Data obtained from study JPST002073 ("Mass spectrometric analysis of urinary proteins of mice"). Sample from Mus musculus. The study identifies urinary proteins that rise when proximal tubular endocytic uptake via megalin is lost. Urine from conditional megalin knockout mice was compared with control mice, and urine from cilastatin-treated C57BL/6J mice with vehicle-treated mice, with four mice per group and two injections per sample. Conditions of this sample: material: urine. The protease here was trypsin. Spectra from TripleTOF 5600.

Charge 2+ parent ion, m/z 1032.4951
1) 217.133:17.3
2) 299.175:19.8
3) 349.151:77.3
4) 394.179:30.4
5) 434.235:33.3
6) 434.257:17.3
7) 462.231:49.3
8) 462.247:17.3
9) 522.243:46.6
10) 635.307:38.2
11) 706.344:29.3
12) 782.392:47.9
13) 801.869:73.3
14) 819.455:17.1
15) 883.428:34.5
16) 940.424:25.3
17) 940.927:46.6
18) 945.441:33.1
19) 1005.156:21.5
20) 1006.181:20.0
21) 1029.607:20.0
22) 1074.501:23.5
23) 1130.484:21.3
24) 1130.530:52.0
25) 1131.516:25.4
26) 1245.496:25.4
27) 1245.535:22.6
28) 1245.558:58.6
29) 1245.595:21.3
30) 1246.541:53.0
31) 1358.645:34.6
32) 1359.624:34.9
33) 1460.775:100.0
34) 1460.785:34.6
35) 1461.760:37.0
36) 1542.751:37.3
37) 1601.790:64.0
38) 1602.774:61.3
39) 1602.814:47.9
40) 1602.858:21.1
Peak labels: 394.179 y(3) +C(+57.02)SK; 522.243 y(4) +Q; 635.307 y(5) +I; 782.392 y(6) +F; 945.441 y(7) +Y; 1130.530 y(9) +GQ; 1245.558 y(10) +N(+0.98); 1358.645 y(11) +L; 1602.774 y(13) +PF; 801.869 y(13)(2+); 883.428 y(14)(2+) +Y; 940.424 y(16)(2+) +GG; 299.175 b(4); 462.231 b(5) +Y; 706.344 b(7) +PF; 819.455 b(8) +L; 1542.751 b(14); 349.151 int GQY; 940.927 y(16)(2+) iso1
What it could be:
1) AIGGYPFLN(+0.98)GQYFIQC(+57.02)SK (prob. 65%)
2) AIGGYPFLNGQ(+0.98)YFIQC(+57.02)SK (prob. 35%)